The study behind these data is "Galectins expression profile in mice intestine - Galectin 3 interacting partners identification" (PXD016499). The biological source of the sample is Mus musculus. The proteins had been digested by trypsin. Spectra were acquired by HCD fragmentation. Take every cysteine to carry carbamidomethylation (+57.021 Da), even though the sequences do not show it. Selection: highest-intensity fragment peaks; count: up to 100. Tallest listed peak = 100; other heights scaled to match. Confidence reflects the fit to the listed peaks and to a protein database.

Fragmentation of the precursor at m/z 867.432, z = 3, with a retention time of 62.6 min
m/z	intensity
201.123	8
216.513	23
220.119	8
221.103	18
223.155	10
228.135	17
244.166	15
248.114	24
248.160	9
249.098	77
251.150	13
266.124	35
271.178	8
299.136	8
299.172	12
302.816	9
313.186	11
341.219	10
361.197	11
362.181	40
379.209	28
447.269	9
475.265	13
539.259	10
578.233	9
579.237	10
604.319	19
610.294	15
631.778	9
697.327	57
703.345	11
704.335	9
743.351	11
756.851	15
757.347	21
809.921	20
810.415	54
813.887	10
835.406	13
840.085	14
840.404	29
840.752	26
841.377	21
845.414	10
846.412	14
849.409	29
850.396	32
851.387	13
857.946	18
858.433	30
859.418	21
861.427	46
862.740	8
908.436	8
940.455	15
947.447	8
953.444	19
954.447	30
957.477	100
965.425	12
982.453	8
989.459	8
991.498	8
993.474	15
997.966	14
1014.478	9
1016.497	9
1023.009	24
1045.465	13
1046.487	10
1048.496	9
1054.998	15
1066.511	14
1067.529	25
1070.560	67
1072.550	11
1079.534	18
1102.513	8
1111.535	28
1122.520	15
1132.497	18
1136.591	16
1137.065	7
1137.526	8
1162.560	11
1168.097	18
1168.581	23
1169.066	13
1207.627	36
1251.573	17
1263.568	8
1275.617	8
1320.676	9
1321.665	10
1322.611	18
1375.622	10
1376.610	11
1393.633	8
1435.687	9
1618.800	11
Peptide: QHILNDM(+15.99)NPSNLHLFISAYNSR (very strong)
PTMs: oxidation on M7
Theoretical neutral mass: 2599.2602 Da
Share of listed intensity explained: 62%
Bond coverage: 13 of 21
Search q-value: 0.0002
Protein: Protein NDRG1 (Ndrg1, Q62433)
Protein positions: 213-234
Order not fixed by the main ion series: Q1-H2, M7-N8, P9-L12, Y19-R22
Fragment assignments:
m/z 539.259: y4
m/z 610.294: y5
m/z 697.327: y6
m/z 810.415: y7
m/z 957.477: y8
m/z 1070.560: y9
m/z 1207.627: y10
m/z 604.319: y10^2
m/z 809.921: y14^2
m/z 940.455: y16^2
m/z 997.966: y17^2
m/z 1054.998: y18^2
m/z 1111.535: y19^2
m/z 1168.097: y20^2
m/z 266.124: b2
m/z 379.209: b3
m/z 982.453: b8
m/z 1393.633: b12
m/z 857.946: y15-H2O^2
m/z 858.433: y15-NH3^2
m/z 989.459: y17-NH3^2
m/z 1046.487: y18-NH3^2
m/z 1079.534: y19-CH4SO^2
m/z 1102.513: y19-H2O^2
m/z 248.114: b2-H2O
m/z 249.098: b2-NH3
m/z 361.197: b3-H2O
m/z 362.181: b3-NH3
m/z 475.265: b4-NH3
m/z 703.345: b6-H2O
m/z 704.335: b6-NH3
m/z 850.396: b7-H2O
m/z 851.387: b7-NH3
m/z 965.425: b8-NH3
m/z 631.778: b11-H2O^2
m/z 1375.622: b12-H2O
m/z 1376.610: b12-NH3
m/z 756.851: b13-H2O^2
m/z 757.347: b13-NH3^2
m/z 813.887: b14-NH3^2
m/z 1023.009: b18-NH3^2
m/z 954.447: a8
m/z 861.427: p-H2O^3
m/z 201.123: internal-IS
m/z 223.155: internal-HI-CO
m/z 228.135: internal-LN
m/z 251.150: internal-HI
m/z 299.136: internal-NPS
m/z 341.219: internal-ILN